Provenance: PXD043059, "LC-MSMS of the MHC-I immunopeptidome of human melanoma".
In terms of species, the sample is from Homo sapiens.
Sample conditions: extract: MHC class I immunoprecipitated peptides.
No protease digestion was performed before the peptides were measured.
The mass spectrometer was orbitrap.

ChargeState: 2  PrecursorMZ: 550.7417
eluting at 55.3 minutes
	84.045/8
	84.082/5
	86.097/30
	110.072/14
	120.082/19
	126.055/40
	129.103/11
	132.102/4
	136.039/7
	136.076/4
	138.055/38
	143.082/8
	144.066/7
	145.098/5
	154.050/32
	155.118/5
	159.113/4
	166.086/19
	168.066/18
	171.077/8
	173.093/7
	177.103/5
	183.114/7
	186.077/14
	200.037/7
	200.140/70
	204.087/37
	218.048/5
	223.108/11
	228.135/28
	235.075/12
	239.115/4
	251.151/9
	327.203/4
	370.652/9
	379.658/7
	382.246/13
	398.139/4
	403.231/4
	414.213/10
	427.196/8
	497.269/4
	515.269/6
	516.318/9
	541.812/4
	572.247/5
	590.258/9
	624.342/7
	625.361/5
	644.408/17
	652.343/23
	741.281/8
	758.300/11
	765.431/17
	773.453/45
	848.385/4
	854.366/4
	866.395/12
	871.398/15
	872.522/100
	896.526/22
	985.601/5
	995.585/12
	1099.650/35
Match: SM[Oxidation]YLHTEGF - 99%
PTMs: oxidation on M2
Molecular formula: C49H69N11O16S
Error: +4.0 ppm
Explained intensity: 17%
Bonds covered: 5 of 8
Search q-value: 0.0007
From protein: ETS translocation variant 4 (ETV4, P43268)
Position in protein: 277-285
Neutral mass: 1099.469 Da
Order taken from the database: S1-M2, H5-E7
Peak assignments:
- immonium L/I, 86.097
- y1, 166.086
- immonium F, 120.082
- b8-CH4SO, 871.398
- immonium H, 110.072
- b2, 235.075
- y2, 223.108
- y5, 590.258
- b2-CH4SO, 171.077
- immonium E-H2O, 84.045
- y5-H2O, 572.247
- b3, 398.139
- immonium Y, 136.076